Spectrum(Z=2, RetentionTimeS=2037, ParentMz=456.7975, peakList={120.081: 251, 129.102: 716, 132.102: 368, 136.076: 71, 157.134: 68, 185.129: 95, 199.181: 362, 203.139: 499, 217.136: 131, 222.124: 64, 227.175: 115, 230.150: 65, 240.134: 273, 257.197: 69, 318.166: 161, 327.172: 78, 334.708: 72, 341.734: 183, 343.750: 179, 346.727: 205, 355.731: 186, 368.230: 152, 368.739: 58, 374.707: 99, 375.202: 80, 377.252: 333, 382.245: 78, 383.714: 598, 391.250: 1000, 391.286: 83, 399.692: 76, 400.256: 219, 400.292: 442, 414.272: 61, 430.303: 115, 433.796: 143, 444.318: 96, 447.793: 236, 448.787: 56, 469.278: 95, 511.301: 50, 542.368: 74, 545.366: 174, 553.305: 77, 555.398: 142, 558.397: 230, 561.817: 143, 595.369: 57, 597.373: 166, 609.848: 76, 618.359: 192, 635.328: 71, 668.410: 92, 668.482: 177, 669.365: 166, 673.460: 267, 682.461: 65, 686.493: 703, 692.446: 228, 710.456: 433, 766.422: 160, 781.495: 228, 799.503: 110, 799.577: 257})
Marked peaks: {"y1 +L": 132.102, "y2 +A": 203.139, "y4 +KI": 444.318, "y5 +T": 545.366, "y6 +K": 673.460, "b2 +(-17.03)-QK": 240.134, "b3 +K": 368.230, "b4 +T": 469.278, "b5 +K": 597.373, "b6 +I": 710.456, "b6^2+": 355.731, "b7 +A": 781.495, "b7^2+": 391.250, "y2-H2O": 185.129, "b2-H2O": 222.124, "b6-H2O": 692.446, "b6-H2O^2+": 346.727, "b7-H2O^2+": 382.245, "a6": 682.461, "precursor-H2O^2+": 447.793, "int(TKIA)": 414.272}
Top candidate: (-17.03)-QKKTKIAL
Probability: 99%
Other contenders: none found
Molecular formula: C42H77N11O11
Calculated mass: 911.5804 Da
Precursor error: +0.0 ppm
Share of listed intensity explained: 40%
Backbone bonds with an ion: 6 of 7
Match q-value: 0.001
Protein: Muskelin (MKLN1, Q9UL63)
Species: Homo sapiens
Precursor neutral mass: 911.580 Da

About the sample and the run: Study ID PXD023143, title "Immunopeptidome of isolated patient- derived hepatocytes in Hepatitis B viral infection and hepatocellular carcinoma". Taxonomy: Homo sapiens. Conditions of this sample: extract: HLA-I bound peptides (immunoprecipitation). Protease digestion: not performed. Acquisition: HCD on Orbitrap Fusion Lumos.